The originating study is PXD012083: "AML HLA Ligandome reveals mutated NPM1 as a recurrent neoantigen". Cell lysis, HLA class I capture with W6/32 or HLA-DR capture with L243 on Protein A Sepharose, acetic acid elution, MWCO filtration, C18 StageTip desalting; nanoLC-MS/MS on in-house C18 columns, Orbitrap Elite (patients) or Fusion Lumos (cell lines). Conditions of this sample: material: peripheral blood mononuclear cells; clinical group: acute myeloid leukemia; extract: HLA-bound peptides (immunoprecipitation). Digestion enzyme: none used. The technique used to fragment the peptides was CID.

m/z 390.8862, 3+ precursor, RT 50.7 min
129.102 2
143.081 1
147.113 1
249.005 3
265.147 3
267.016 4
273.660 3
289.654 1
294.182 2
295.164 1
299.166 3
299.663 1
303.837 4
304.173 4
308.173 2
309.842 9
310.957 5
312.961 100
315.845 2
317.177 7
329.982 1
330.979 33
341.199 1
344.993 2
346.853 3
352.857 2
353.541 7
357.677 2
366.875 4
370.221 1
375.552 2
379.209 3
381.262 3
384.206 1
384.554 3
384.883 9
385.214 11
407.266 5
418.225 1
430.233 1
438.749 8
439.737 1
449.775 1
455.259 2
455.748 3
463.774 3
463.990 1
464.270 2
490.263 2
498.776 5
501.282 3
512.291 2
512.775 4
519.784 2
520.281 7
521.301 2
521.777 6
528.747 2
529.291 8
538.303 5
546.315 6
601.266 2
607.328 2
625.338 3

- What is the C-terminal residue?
  Lysine, symbol K.

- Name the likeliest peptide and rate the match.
  FRNKSMLFK (0.99)

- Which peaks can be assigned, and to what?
  147.113 y1 +K
294.182 y2 +F
407.266 y3 +L
538.303 y4 +M
625.338 y5 +S
512.291 y8^2+ +RNK
304.173 b2 +FR
418.225 b3 +N
546.315 b4 +K
273.660 b4^2+
317.177 b5^2+ +S
512.775 b8^2+ +MLF
129.102 y1-18
607.328 y5-18
529.291 b4-17
265.147 b4-17^2+
308.173 b5-18^2+
430.233 b7-18^2+
384.883 prec-18^3+
385.214 prec-17^3+

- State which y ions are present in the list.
  y1, y2, y3, y4, y5 and y8.

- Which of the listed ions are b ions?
  b2, b3, b4, b5 and b8.